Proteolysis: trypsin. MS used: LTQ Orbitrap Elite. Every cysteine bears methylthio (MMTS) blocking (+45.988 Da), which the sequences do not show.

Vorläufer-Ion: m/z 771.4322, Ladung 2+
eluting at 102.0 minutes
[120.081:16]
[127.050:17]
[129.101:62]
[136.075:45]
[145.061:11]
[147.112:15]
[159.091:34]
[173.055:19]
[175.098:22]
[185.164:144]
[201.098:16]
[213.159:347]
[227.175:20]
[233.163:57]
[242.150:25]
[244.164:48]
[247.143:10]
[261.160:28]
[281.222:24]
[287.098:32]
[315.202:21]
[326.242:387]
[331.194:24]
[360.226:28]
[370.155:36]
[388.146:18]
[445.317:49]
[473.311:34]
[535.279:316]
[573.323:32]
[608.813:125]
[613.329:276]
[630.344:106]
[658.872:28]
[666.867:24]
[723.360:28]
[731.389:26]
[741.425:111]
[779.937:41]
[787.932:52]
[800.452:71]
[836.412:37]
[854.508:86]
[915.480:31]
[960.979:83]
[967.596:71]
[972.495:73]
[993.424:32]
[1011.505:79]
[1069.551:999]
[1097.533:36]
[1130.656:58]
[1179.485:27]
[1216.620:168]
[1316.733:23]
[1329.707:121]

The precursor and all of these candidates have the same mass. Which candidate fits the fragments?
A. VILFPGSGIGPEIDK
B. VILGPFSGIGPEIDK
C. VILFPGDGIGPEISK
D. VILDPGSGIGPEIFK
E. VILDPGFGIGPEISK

It is C, VILFPGDGIGPEISK. How many b and y ions does each candidate match? 11 for A, 7 for B, 14 for C, 6 for D and 9 for E.

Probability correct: 99%
Identified fragments: 120.081 is Imm-F, 129.101 is y1-H2O, 145.061 is internal GD-CO, 147.112 is y1, 173.055 is internal GD, 185.164 is a2, 213.159 is b2, 227.175 is internal IL, 233.163 is internal LF-CO, 261.160 is internal LF, 326.242 is b3, 445.317 is a4, 473.311 is b4, 535.279 is y11++, 573.323 is y5, 608.813 is y12++, 630.344 is y6, 800.452 is y8, 915.480 is y9, 972.495 is y10, 1069.551 is y11, 1216.620 is y12, 1329.707 is y13